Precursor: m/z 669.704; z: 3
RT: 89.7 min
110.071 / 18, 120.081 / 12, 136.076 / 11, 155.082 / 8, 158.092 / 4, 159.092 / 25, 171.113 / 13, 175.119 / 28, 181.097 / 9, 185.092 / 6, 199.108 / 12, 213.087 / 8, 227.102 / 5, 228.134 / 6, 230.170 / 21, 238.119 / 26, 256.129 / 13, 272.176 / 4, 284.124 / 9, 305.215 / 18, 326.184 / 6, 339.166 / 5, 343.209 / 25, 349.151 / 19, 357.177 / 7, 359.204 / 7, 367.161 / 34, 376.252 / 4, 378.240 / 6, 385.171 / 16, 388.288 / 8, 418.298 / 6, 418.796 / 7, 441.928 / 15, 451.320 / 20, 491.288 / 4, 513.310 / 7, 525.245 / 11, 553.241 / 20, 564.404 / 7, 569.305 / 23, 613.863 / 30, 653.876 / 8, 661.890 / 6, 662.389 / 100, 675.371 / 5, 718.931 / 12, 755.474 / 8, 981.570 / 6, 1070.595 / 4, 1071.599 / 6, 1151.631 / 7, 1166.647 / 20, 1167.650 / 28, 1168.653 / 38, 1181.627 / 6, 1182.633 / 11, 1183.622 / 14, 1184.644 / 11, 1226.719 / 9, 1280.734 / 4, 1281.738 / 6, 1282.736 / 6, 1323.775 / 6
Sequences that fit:
#1 (+42.01)-SGPTWLPPK(+304.21)QPEPAR - confident
Molecular formula: C86[13C]7H144N22[15N]2O25 | Share of listed intensity explained: 52% | Bonds covered: 8 of 14 | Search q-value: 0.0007 | From protein: Thyroid receptor-interacting protein 6 (TRIP6, Q15654) | Protein positions: 2-16 | Species: Homo sapiens | Precursor neutral mass: 2006.090 Da | Stretches of unproven order: S1-P3, P8-Q10, P11-E12, P13-A14
Fragment annotation: internal GP (155.082) | y1-NH3 (158.092) | Imm-W (159.092) | internal PT-CO (171.113) | y1 (175.119) | internal PT-H2O (181.097) | internal PT (199.108) | internal PE (227.102) | a3 (256.129) | b3 (284.124) | intact tag (305.215) | y3-NH3 (326.184) | y3 (343.209) | a4 (357.177) | b4-H2O (367.161) | b4 (385.171) | b5-H2O (553.241) | y5 (569.305) | y8^2+ (613.863) | y9-NH3^2+ (653.876) | y9^2+ (662.389) | y10^2+ (718.931) | internal PPK(+304.21)Q (755.474) | internal PPK(+304.21)QPE (981.570) | y8 (1226.719) | y9 (1323.775)

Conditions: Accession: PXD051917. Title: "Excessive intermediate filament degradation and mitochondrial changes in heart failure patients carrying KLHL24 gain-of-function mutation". The sample under study is from Homo sapiens. Cleavage enzyme: trypsin. Run on Orbitrap Exploris 480, fragmented with HCD.